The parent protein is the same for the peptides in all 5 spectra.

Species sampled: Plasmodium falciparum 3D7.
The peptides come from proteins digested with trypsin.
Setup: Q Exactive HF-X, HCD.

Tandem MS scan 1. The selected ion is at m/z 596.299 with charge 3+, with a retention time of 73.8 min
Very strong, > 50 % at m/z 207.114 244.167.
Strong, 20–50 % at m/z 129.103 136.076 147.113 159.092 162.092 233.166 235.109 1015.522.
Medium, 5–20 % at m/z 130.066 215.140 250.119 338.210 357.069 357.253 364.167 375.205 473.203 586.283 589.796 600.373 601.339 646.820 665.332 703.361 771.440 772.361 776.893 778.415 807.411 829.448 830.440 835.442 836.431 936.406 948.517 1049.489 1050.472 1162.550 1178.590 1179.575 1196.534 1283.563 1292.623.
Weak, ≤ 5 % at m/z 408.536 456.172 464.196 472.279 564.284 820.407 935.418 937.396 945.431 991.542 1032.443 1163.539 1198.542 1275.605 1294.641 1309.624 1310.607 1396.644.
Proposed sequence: FSFLNYWNDKDIPK
Chance of being right: 99%
Peak assignments: y1 at 147.113, y2 at 244.167, y3 at 357.253, y4 at 472.279, y5 at 600.373, y7 at 829.448, y8 at 1015.522, y9 at 1178.590, y9(2+) at 589.796, y10 at 1292.623, y10(2+) at 646.820, y11(2+) at 703.361, y12(2+) at 776.893, y13(2+) at 820.407, b2 at 235.109, b6 at 772.361, y1-H2O at 129.103, y10-NH3 at 1275.605, b3-H2O at 364.167, a2 at 207.114, int(FLN) at 375.205, int(NYW) at 464.196, int(NDKD) at 473.203, Y immonium at 136.076, W immonium at 159.092

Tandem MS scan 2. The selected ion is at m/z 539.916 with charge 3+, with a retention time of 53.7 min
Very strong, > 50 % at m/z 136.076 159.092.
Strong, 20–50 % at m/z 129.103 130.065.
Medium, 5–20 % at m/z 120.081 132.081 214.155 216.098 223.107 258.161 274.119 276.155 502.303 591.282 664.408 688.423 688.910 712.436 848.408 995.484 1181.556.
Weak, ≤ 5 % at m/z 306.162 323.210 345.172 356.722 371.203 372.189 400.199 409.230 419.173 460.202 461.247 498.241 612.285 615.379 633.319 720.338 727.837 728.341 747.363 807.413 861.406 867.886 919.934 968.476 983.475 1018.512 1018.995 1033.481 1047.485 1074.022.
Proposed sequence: YSWWFTNKNDEK
Chance of being right: 99%
Peak assignments: y2 at 276.155, y5 at 633.319, y6 at 747.363, y7 at 848.408, y8 at 995.484, y8(2+) at 498.241, y9 at 1181.556, y9(2+) at 591.282, y11(2+) at 727.837, y1-H2O at 129.103, b3-H2O at 419.173, a2 at 223.107, int(TN) at 216.098, int(SW) at 274.119, F immonium at 120.081, Y immonium at 136.076, W immonium at 159.092, y11(2+) M+1 at 728.341

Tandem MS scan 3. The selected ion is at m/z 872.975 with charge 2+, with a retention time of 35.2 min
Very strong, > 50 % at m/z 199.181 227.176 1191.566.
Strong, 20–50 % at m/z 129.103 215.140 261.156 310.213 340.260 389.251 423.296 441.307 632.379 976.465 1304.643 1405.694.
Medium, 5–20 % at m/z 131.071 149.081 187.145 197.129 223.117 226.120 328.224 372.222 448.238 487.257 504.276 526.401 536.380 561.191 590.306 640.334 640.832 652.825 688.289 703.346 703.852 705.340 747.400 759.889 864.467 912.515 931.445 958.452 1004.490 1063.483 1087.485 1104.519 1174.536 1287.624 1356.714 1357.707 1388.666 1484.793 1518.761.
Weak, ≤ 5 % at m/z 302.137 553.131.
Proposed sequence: LLLTLSQNDDKDKNK
Chance of being right: 99%
Peak assignments: y2 at 261.156, y3 at 389.251, y4 at 504.276, y5 at 632.379, y6 at 747.400, y8 at 976.465, y9 at 1104.519, y10 at 1191.566, y11 at 1304.643, y11(2+) at 652.825, y12 at 1405.694, y12(2+) at 703.346, y13 at 1518.761, y13(2+) at 759.889, b2 at 227.176, b3 at 340.260, b4 at 441.307, b12 at 1356.714, b13 at 1484.793, y1-H2O at 129.103, y3-NH3 at 372.222, y4-NH3 at 487.257, y8-H2O at 958.452, y9-NH3 at 1087.485, y10-NH3 at 1174.536, y11-NH3 at 1287.624, y12-NH3 at 1388.666, b4-H2O at 423.296, b5-H2O at 536.380, a2 at 199.181, prec-NH3(2+) at 864.467, int(LT-CO) at 187.145, int(LT-H2O) at 197.129, int(LT) at 215.140, int(LLT-H2O) at 310.213, int(LLT) at 328.224, y12(2+) M+1 at 703.852, b12 M+1 at 1357.707

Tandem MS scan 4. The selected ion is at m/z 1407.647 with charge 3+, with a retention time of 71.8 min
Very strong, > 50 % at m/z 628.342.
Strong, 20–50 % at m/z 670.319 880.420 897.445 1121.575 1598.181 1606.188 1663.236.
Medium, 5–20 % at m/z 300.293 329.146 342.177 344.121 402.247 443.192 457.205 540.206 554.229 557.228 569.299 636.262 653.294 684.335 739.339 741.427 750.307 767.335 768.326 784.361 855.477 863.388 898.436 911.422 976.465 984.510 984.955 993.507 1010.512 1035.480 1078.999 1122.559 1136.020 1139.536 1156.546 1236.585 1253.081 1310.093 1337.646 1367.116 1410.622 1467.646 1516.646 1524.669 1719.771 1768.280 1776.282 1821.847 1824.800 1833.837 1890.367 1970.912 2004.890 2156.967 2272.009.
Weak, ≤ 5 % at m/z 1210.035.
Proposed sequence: NVDNNLNLLYNNSNNSFNSTFNQNQTDHENLPEQVR
Chance of being right: 99%
Peak assignments: y3 at 402.247, y5 at 628.342, y6 at 741.427, y7 at 855.477, y8 at 984.510, y9 at 1121.575, y10 at 1236.585, y11 at 1337.646, y15 at 1821.847, y15(2+) at 911.422, y16(2+) at 984.955, y17(2+) at 1035.480, y18 at 2156.967, y18(2+) at 1078.999, y19(2+) at 1136.020, y21(2+) at 1253.081, y22(2+) at 1310.093, y23(2+) at 1367.116, y24(2+) at 1410.622, y25(2+) at 1467.646, y26(2+) at 1524.669, y27(2+) at 1606.188, y30(2+) at 1776.282, b3 at 329.146, b4 at 443.192, b5 at 557.228, b6 at 670.319, b7 at 784.361, b8 at 897.445, b9 at 1010.512, y16-NH3(2+) at 976.465, b5-NH3 at 540.206, b6-NH3 at 653.294, b7-NH3 at 767.335, b8-NH3 at 880.420, b9-NH3 at 993.507, b10-NH3 at 1156.546, int(NNL) at 342.177, int(DNN) at 344.121, int(DNNL) at 457.205

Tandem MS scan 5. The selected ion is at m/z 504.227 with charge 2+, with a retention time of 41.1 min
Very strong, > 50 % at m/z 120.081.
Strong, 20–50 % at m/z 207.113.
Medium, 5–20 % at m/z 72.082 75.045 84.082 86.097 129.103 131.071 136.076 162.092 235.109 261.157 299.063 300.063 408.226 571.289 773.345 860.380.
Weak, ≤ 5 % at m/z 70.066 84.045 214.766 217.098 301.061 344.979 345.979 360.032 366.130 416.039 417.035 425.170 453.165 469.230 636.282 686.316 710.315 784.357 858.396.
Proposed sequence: FSSDYFNK
Chance of being right: 99%
Peak assignments: y2 at 261.157, y3 at 408.226, y4 at 571.289, y5 at 686.316, y6 at 773.345, y7 at 860.380, b2 at 235.109, y1-H2O at 129.103, b2-H2O at 217.098, a2 at 207.113, int(SDY) at 366.130, int(SSDY) at 453.165, K-NH3 immonium at 84.082, F immonium at 120.081, Y immonium at 136.076

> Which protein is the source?
Rhoptry protein (PF3D7_1229300, Q8I5C6).

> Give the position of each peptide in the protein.
FSSDYFNK (194-201), LLLTLSQNDDKDKNK (215-229), YSWWFTNKNDEK (301-312), NVDNNLNLLYNNSNNSFNSTFNQNQTDHENLPEQVR (314-349), FSFLNYWNDKDIPK (415-428).

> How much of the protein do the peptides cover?
Coverage 9% (85/990 residues).